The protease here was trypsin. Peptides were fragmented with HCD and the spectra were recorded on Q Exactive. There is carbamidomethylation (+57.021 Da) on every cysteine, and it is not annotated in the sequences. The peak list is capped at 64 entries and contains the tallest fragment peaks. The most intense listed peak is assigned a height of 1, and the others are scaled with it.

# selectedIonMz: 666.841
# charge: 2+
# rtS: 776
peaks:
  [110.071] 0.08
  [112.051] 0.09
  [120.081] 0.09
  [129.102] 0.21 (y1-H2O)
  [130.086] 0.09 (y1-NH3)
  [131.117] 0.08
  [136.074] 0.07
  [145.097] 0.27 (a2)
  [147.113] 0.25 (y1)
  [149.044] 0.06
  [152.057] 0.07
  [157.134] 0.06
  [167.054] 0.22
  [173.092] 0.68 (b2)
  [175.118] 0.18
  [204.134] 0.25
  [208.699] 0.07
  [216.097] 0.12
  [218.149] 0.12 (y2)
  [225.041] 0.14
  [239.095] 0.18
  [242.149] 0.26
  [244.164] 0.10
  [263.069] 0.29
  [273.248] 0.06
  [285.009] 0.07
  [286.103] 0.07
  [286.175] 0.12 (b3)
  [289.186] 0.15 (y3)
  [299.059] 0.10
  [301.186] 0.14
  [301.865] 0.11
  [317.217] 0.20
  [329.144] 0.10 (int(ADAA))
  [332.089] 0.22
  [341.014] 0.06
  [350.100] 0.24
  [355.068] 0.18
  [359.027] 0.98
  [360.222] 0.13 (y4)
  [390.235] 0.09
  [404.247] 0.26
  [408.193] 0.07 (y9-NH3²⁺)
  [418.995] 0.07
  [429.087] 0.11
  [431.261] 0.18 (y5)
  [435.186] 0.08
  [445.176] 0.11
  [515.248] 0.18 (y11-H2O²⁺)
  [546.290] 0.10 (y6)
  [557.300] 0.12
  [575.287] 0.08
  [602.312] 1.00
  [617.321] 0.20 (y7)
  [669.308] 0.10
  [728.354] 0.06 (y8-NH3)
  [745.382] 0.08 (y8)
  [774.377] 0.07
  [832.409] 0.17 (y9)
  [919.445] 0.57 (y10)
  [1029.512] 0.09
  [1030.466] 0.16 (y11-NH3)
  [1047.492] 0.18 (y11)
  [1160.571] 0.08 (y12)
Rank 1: TAIQSSQADAAAAK (prob. 99%)
Mods: none; Molecular formula: C54H93N17O22; Monoisotopic mass: 1331.6681 Da; Bond coverage: 12 of 13; Cleavage: one end was not made by the enzyme; Residues whose order the peaks leave open: T1-A2